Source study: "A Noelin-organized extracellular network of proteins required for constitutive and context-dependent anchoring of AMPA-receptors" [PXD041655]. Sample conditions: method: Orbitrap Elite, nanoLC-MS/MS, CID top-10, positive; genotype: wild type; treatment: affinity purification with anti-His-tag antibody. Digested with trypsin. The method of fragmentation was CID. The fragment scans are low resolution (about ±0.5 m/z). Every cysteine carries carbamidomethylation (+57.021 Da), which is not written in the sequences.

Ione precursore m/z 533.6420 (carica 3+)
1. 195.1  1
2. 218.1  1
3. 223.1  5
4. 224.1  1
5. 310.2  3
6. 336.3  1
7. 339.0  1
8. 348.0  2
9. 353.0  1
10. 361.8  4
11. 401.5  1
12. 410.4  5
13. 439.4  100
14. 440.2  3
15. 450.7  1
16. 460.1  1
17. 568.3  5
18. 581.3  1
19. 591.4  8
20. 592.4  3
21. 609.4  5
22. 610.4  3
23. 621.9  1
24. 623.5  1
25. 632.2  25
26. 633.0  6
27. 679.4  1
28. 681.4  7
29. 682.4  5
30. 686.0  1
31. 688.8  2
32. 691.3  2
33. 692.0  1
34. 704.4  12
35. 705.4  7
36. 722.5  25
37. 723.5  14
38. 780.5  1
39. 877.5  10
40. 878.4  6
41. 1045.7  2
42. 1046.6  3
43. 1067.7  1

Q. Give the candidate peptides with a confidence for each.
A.
#1 ELRPLIPVLEEYK - 99%

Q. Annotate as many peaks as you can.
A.
310.2,y2
568.3,y4
681.4,y5
877.5,y7
439.4,y7^2+
609.4,b5
722.5,b6
361.8,b6^2+
410.4,b7^2+
591.4,b5-18
704.4,b6-18
705.4,b6-18 isotope
723.5,b6 isotope
878.4,y7 isotope

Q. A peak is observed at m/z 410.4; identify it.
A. Ion b7^2+ is the peak at m/z 410.4: the first 7 residues (ELRPLIP), charge 2+.